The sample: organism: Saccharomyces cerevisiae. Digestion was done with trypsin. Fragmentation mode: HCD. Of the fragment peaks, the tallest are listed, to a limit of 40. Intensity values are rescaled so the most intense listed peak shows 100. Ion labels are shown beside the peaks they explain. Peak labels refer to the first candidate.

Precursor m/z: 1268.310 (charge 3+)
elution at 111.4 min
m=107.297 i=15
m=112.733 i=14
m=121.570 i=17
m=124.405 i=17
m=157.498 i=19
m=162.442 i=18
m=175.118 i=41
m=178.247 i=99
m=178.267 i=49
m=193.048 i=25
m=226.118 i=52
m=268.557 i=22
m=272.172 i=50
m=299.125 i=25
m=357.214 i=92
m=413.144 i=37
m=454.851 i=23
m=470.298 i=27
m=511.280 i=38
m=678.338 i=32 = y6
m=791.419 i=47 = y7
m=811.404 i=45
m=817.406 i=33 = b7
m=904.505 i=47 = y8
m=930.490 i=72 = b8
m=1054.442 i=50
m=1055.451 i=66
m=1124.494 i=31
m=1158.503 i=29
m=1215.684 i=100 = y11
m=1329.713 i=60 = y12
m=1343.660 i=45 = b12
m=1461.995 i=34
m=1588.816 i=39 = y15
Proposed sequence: LLSDLM(+15.99)QLPNMAWDTIVEQSTANPTLLLDSETVK
Estimated probability: 90%
Alternatives: -
PTMs: oxidation on M6
Calculated monoisotopic mass: 3801.9056 Da
Share of listed intensity explained: 34%